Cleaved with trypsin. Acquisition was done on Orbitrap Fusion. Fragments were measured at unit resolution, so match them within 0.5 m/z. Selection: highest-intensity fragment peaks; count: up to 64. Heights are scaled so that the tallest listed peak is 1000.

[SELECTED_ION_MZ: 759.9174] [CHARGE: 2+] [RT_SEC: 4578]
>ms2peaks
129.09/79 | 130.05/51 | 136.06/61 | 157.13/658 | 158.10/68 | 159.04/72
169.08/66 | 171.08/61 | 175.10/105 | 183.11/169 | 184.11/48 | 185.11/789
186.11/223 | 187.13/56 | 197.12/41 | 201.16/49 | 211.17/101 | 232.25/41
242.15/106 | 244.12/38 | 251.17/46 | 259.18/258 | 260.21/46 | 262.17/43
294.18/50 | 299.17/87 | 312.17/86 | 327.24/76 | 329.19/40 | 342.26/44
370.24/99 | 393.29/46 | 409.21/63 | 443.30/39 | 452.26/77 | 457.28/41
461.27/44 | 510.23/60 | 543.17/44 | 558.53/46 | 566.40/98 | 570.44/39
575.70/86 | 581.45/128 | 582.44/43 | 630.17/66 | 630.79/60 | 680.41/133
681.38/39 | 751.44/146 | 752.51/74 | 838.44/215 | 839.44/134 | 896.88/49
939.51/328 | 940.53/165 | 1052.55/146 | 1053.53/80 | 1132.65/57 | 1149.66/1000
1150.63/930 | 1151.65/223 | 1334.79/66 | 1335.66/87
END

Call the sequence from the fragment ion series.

The precursor's neutral mass is 1517.820 Da, given m/z 759.9174 and charge 2+.

y ions read from the C-terminal end; the starting point is water plus a proton (19.018):
y1 175.10: +156.08 = R
y2 262.17: +87.07 = S
y3 409.21: +147.04 = F
y4 510.23: +101.02 = T
y5 581.45: +71.22 = A
y6 680.41: +98.96 = V
y8 838.44: +158.03 = a gap that fits A + S, or G + T (order open)
y9 939.51: +101.07 = T
y10 1052.55: +113.04 = L/I
y11 1149.66: +97.11 = P
y13 1334.79: +185.13 = a gap that fits A + N, or G + K/Q (order open)
From the end of the y ladder to the whole peptide (MH+): 184.04 = a gap that fits A + L/I, or P + S (order open)

b ions read from the N-terminal end; the starting point is a proton (1.007):
b2 185.11: +184.10 = a gap that fits A + L/I, or P + S (order open)
b3 242.15: +57.04 = G
b4 370.24: +128.09 = K/Q
b(n) 681.38: +311.14 = an unassigned stretch

These steps get as far as [184.10]G(K/Q)PLT[158.03]VATFSR, leaving the gaps open. I and L are not distinguished.

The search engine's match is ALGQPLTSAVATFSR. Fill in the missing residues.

Gap 184.10 -> AL (184.121)
Gap 158.03 -> SA (158.069)
The whole peptide comes to 1517.820 Da, against 1517.820 measured.

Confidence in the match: very high
Ions assigned:
* 1149.66 = y11
* 185.11 = b2
* 157.13 = a2 or y1-H2O
* 939.51 = y9
* 838.44 = y8
* 940.53 = y9 M+1
* 1052.55 = y10
* 680.41 = y6
* 581.45 = y5
* 242.15 = b3
* 175.10 = y1
* 370.24 = b4
* 566.40 = y11-H2O²⁺
* 575.70 = y11²⁺
* 1053.53 = y10 M+1
* 1334.79 = y13
* 409.21 = y3
* 510.23 = y4
* 1132.65 = y11-NH3
* 342.26 = a4
* 262.17 = y2
* 582.44 = y5 M+1
* 681.38 = b7
* 244.12 = y2-H2O